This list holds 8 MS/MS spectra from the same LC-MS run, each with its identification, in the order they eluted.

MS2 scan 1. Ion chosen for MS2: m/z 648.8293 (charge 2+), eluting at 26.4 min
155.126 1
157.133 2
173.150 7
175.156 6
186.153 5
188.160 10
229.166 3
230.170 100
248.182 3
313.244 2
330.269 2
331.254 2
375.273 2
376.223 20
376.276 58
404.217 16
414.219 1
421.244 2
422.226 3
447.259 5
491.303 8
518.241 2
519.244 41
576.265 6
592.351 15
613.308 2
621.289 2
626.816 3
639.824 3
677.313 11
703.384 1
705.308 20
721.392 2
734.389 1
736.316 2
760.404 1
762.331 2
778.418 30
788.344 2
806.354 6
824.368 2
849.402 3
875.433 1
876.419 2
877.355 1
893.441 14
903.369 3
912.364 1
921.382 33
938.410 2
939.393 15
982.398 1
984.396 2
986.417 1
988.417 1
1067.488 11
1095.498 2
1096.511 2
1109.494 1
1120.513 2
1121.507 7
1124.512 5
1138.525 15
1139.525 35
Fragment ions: y(1) +K[+229.1629] = 376.28 | y(2) +D = 491.30 | y(3) +T = 592.35 | y(4) +E = 721.39 | y(5) +G = 778.42 | y(6) +D = 893.44 | b(1) +[+229.1629]-C[+71.0371] = 404.22 | b(2) +D = 519.24 | b(3) +G = 576.27 | b(4) +E = 705.31 | b(5) +T = 806.35 | b(6) +D = 921.38 | y(4)-H2O = 703.38 | y(5)-H2O = 760.40 | y(6)-H2O = 875.43 | y(6)-NH3 = 876.42 | b(5)-H2O = 788.34 | b(6)-H2O = 903.37 | a(1) = 376.22 | a(4) = 677.31 | precursor-H2O²⁺ = 639.82 | intact tag = 230.17
Likeliest peptide: [+229.1629]-C[+71.0371]DGETDK[+229.1629] [highly likely]

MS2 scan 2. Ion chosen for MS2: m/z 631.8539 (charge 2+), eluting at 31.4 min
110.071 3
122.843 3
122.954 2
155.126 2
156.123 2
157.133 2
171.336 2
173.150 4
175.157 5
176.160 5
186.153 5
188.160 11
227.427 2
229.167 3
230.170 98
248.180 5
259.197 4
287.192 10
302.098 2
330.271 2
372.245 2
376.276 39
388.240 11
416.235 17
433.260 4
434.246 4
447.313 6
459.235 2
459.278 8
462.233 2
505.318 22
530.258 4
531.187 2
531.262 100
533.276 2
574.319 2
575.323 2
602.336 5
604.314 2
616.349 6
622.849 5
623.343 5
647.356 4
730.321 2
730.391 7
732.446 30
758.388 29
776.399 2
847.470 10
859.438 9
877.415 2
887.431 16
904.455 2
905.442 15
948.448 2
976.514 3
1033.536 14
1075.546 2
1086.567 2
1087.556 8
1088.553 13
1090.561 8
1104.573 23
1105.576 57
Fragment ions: y(1) +K[+229.1629] = 376.28 | y(2) +E = 505.32 | y(4) +VQ = 732.45 | y(5) +D = 847.47 | y(6) +E = 976.51 | b(1) +[+229.1629]-G = 287.19 | b(2) +E = 416.24 | b(3) +D = 531.26 | b(5) +VQ = 758.39 | b(6) +E = 887.43 | y(3)-NH3 = 616.35 | a(1) = 259.20 | a(2) = 388.24 | a(5) = 730.39 | a(6) = 859.44 | precursor-H2O²⁺ = 622.85 | precursor-NH3²⁺ = 623.34 | intact tag = 230.17
Likeliest peptide: [+229.1629]-GEDVQEK[+229.1629] [highly likely]
Formula: C48[13C]8H93N11[15N]2O19 | Backbone bonds with an ion: 5 of 6

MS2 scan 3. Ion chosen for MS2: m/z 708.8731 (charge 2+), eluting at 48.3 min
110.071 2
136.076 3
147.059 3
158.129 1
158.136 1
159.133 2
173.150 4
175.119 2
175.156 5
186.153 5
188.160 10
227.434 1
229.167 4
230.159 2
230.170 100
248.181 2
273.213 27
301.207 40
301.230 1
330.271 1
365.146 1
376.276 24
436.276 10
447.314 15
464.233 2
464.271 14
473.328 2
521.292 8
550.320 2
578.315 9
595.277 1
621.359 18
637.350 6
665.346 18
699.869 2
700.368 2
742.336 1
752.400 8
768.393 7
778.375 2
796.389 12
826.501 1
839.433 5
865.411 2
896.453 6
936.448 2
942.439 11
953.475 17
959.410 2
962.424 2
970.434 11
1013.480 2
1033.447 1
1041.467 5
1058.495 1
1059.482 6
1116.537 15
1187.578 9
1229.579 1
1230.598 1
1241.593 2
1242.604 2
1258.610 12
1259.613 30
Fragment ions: y(1) +K[+229.1629] = 376.28 | y(2) +A = 447.31 | y(3) +C[+71.0371] = 621.36 | y(4) +M = 752.40 | y(5) +S = 839.43 | y(6) +G = 896.45 | y(7) +G = 953.48 | y(8) +Y = 1116.54 | b(1) +[+229.1629]-A = 301.21 | b(2) +Y = 464.27 | b(3) +G = 521.29 | b(4) +G = 578.32 | b(5) +S = 665.35 | b(6) +M = 796.39 | b(7) +C[+71.0371] = 970.43 | b(8) +A = 1041.47 | y(7)-NH3 = 936.45 | b(6)-H2O = 778.38 | a(1) = 273.21 | a(2) = 436.28 | a(4) = 550.32 | a(5) = 637.35 | a(6) = 768.39 | a(7) = 942.44 | a(8) = 1013.48 | precursor-H2O²⁺ = 699.87 | int. YGGS = 365.15 | immonium Y = 136.08 | intact tag = 230.17 | precursor-H2O²⁺ M+1 = 700.37
Likeliest peptide: [+229.1629]-AYGGSMC[+71.0371]AK[+229.1629] [highly likely]

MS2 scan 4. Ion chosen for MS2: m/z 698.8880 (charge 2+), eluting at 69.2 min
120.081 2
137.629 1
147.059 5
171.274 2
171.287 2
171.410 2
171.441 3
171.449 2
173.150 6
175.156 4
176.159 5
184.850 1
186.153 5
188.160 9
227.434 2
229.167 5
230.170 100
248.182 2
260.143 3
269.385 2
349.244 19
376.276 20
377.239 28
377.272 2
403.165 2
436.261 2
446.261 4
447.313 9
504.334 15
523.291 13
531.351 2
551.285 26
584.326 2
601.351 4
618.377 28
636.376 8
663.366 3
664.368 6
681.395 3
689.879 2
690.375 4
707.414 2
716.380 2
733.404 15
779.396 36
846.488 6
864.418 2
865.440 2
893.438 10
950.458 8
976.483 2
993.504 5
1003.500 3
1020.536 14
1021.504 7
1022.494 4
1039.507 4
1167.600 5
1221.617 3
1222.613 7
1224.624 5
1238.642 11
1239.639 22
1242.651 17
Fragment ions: y(1) +K[+229.1629] = 376.28 | y(2) +A = 447.31 | y(3) +G = 504.33 | y(4) +N = 618.38 | y(5) +D = 733.40 | y(6) +L = 846.49 | y(7) +C[+71.0371] = 1020.54 | b(1) +[+229.1629]-F = 377.24 | b(2) +C[+71.0371] = 551.29 | b(3) +L = 664.37 | b(4) +D = 779.40 | b(5) +N = 893.44 | b(6) +G = 950.46 | b(7) +A = 1021.50 | y(4)-NH3 = 601.35 | y(5)-NH3 = 716.38 | a(1) = 349.24 | a(2) = 523.29 | a(3) = 636.38 | a(5) = 865.44 | a(7) = 993.50 | precursor-H2O²⁺ = 689.88 | precursor-NH3²⁺ = 690.38 | int. C[+71.0371]LD = 403.17 | immonium F = 120.08 | intact tag = 230.17
Likeliest peptide: [+229.1629]-FC[+71.0371]LDNGAK[+229.1629] [highly likely]

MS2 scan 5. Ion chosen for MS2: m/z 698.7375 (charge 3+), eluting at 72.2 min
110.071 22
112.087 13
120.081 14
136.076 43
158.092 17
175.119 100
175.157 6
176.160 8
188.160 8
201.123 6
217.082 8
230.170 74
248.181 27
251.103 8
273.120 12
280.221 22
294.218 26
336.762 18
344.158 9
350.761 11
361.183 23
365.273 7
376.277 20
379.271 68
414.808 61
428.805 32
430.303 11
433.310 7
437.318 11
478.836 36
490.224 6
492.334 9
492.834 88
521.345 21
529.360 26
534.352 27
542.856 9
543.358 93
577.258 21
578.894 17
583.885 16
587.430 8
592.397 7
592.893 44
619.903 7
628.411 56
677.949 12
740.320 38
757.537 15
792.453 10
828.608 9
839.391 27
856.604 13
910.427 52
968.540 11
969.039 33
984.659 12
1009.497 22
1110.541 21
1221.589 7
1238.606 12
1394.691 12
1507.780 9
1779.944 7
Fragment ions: y(1) +R = 175.12 | y(3) +AD = 361.18 | y(4) +E = 490.22 | y(5) +S = 577.26 | y(6) +Y = 740.32 | y(7) +V = 839.39 | y(8) +A = 910.43 | y(9) +V = 1009.50 | y(10) +T = 1110.54 | y(11) +Q = 1238.61 | y(13) +GV = 1394.69 | y(14) +L = 1507.78 | b(1) +[+229.1629]-K[+229.1629] = 587.43 | b(1)²⁺ = 294.22 | b(2)²⁺ +L = 350.76 | b(3) +G = 757.54 | b(3)²⁺ = 379.27 | b(4) +V = 856.60 | b(4)²⁺ = 428.81 | b(5) +Q = 984.66 | b(5)²⁺ = 492.83 | b(6)²⁺ +T = 543.36 | b(7)²⁺ +V = 592.89 | b(8)²⁺ +A = 628.41 | b(9)²⁺ +V = 677.95 | y(1)-NH3 = 158.09 | y(2)-NH3 = 273.12 | y(3)-NH3 = 344.16 | b(6)-H2O²⁺ = 534.35 | b(7)-H2O²⁺ = 583.89 | b(8)-NH3²⁺ = 619.90 | a(4) = 828.61 | int. TV = 201.12 | int. SE = 217.08 | int. YS = 251.10 | immonium R-NH3 = 112.09 | immonium Y = 136.08 | intact tag = 230.17
Likeliest peptide: [+229.1629]-K[+229.1629]LGVQTVAVYSEADR [almost certain]
Formula: C87[13C]8H158N22[15N]2O28 | Backbone bonds with an ion: 13 of 14

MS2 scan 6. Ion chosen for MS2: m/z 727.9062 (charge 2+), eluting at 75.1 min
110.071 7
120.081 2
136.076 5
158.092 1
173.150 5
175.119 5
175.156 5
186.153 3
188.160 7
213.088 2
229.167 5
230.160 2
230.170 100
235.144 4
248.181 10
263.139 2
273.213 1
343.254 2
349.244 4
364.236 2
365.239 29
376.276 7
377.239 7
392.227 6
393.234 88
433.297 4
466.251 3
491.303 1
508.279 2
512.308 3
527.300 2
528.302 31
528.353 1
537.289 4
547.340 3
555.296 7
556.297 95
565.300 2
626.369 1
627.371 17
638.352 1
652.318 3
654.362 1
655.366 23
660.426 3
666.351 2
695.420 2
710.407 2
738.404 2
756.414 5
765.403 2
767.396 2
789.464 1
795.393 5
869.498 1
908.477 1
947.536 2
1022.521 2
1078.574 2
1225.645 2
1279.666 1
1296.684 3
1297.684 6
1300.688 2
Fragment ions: y(1) +K[+229.1629] = 376.28 | y(2) +G = 433.30 | y(3) +N = 547.34 | y(4) +L = 660.43 | y(5) +E = 789.46 | y(7) +GT = 947.54 | y(8) +M = 1078.57 | b(1) +[+229.1629]-F = 377.24 | b(2) +M = 508.28 | b(3) +G = 565.30 | b(4) +T = 666.35 | b(5) +E = 795.39 | b(6) +L = 908.48 | b(7) +N = 1022.52 | a(1) = 349.24 | a(4) = 638.35 | a(5) = 767.40 | immonium F = 120.08 | intact tag = 230.17
Likeliest peptide: [+229.1629]-FMGTELNGK[+229.1629] [highly likely]
Formula: C59[13C]8H109N13[15N]2O18S | Backbone bonds with an ion: 8 of 8

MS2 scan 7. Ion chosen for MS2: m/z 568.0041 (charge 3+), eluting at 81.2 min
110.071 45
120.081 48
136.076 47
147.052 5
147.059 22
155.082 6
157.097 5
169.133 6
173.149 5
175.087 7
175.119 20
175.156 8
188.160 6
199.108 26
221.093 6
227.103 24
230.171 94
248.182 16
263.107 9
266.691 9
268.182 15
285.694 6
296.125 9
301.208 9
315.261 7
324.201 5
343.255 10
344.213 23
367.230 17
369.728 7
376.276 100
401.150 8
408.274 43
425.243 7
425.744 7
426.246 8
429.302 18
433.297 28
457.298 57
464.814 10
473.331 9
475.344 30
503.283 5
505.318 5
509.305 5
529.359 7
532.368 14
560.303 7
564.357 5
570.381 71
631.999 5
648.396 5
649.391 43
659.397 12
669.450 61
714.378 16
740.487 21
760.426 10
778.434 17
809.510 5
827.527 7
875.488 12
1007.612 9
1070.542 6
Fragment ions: y(1) +K[+229.1629] = 376.28 | y(2) +V = 475.34 | y(3) +C[+71.0371] = 649.39 | y(4) +E = 778.43 | y(5) +P = 875.49 | b(1) +[+229.1629]-N = 344.21 | b(2) +I = 457.30 | b(3) +L = 570.38 | b(4) +V = 669.45 | b(5) +A = 740.49 | b(6) +S = 827.53 | y(4)-H2O = 760.43 | b(6)-H2O = 809.51 | a(2) = 429.30 | int. PEC[+71.0371] = 401.15 | intact tag = 230.17
Likeliest peptide: [+229.1629]-NILVASPEC[+71.0371]VK[+229.1629] [highly likely]

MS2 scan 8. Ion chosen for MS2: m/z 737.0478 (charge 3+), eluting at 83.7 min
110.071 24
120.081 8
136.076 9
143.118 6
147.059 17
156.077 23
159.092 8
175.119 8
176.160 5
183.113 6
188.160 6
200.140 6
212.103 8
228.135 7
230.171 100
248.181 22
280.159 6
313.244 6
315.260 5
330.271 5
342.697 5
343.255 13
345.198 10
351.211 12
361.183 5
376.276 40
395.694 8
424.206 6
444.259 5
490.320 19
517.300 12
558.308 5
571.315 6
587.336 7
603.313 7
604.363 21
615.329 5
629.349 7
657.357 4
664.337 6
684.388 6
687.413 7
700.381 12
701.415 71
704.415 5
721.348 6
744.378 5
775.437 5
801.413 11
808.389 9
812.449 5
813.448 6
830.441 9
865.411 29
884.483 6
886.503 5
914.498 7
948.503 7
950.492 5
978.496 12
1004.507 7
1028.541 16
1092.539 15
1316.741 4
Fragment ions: y(1) +K[+229.1629] = 376.28 | y(2) +N = 490.32 | y(3) +N = 604.36 | y(4) +P = 701.42 | y(4)²⁺ = 351.21 | y(6) +C[+71.0371]E = 1004.51 | b(1) +[+229.1629]-L = 343.26 | b(2) +C[+71.0371] = 517.30 | b(3) +M[+15.9949] = 664.34 | b(5) +GS = 808.39 | b(6) +G = 865.41 | b(7) +L = 978.50 | b(8) +N = 1092.54 | y(3)-NH3 = 587.34 | y(4)-NH3 = 684.39 | y(4)-NH3²⁺ = 342.70 | y(5)-H2O = 812.45 | b(4)-CH4SO = 657.36 | b(6)-CH4SO = 801.41 | b(7)-CH4SO = 914.50 | b(8)-CH4SO = 1028.54 | a(1) = 315.26 | int. LN-CO = 200.14 | int. PN = 212.10 | int. LN = 228.14 | intact tag = 230.17
Likeliest peptide: [+229.1629]-LC[+71.0371]M[+15.9949]GSGLNLC[+71.0371]EPNNK[+229.1629] [highly likely]

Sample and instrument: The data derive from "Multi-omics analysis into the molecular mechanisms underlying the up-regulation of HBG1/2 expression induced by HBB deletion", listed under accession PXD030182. The sample was obtained from Homo sapiens. Experimental condition: strain: HUDEP2; material: cells; mixed conditions: wild type and HBB knockout. The digestion used trypsin. The spectra come from LTQ Orbitrap, and fragmentation was by HCD.